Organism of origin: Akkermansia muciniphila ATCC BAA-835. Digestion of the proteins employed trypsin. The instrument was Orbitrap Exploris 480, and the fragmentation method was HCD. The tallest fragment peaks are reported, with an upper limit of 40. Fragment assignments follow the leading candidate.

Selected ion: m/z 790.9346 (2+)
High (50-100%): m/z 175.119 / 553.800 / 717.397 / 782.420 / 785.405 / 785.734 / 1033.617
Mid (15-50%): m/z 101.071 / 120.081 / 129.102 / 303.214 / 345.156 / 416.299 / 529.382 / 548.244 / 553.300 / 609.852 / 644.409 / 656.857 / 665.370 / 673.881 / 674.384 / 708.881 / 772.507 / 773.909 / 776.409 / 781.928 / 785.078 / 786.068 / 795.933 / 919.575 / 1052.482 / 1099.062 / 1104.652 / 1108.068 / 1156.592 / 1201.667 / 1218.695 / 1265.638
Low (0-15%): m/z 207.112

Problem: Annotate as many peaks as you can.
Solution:
- Q immonium, 101.071
- F immonium, 120.081
- y1, 175.119
- a2, 207.112
- y2, 303.214
- b3-H2O, 345.156
- y3, 416.299
- y4, 529.382
- b5, 548.244
- y10²⁺, 609.852
- y5, 644.409
- y11-NH3²⁺, 665.370
- y11²⁺, 673.881
- y11²⁺ 13C, 674.384
- y12-NH3²⁺, 708.881
- y12²⁺, 717.397
- y6, 772.507
- prec-H2O²⁺, 781.928
- prec-NH3²⁺, 782.420
- y7, 919.575
- y8, 1033.617
- b9, 1052.482
- y9, 1104.652
- y10-NH3, 1201.667
- y10, 1218.695

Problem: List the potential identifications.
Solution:
* FSQNANFKDLLKR, high, 99%